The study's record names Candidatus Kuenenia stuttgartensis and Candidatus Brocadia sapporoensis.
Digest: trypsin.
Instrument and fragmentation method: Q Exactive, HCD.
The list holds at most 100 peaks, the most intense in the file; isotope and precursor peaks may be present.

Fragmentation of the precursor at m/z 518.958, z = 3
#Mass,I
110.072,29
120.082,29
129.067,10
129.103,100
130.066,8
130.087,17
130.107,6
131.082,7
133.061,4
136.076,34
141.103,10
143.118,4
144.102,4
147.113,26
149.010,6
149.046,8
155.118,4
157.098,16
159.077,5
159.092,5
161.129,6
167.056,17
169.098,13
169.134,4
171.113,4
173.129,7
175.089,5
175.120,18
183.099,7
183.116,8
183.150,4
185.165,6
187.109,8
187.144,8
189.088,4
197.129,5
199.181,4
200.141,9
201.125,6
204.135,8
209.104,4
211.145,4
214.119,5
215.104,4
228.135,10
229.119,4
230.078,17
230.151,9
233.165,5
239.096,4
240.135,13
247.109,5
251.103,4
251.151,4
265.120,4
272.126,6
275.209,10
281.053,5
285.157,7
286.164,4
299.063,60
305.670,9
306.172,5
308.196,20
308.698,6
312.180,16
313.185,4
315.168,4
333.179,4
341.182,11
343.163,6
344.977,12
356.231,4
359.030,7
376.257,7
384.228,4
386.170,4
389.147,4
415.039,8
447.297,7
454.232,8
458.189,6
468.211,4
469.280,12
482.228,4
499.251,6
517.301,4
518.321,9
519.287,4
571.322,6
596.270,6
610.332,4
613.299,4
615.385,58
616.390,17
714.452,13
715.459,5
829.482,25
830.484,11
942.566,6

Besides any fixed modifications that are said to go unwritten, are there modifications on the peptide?
Nope.

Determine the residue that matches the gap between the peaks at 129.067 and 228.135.
A gap of 99.068 fits valine (V), residue mass 99.068.

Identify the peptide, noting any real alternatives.
1) AGVGVDNIDVPAATKK - 99%

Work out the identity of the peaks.
129.067 (b2), 129.103 (y1-18), 130.087 (y1-17), 130.107 (y1-18 13C), 147.113 (y1), 200.141 (a3), 214.119 (int GVG), 228.135 (b3), 240.135 (int PAA), 272.126 (int GVD), 275.209 (y2), 285.157 (b4), 308.196 (y6^2), 308.698 (y6^2 13C), 341.182 (int PAAT), 343.163 (int DNI), 356.231 (a5), 376.257 (y3), 384.228 (b5), 386.170 (int GVDN), 447.297 (y4), 458.189 (int DNID), 469.280 (int PAATK), 499.251 (b6), 596.270 (b7-17), 613.299 (b7), 615.385 (y6), 616.390 (y6 13C), 714.452 (y7), 715.459 (y7 13C), 829.482 (y8), 830.484 (y8 13C), 942.566 (y9)

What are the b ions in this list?
b2, b3, b4, b5, b6 and b7.

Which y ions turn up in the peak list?
y1, y2, y3, y4, y6, y7, y8 and y9.

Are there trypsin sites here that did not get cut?
Missed cleavage count: 1; located after K15.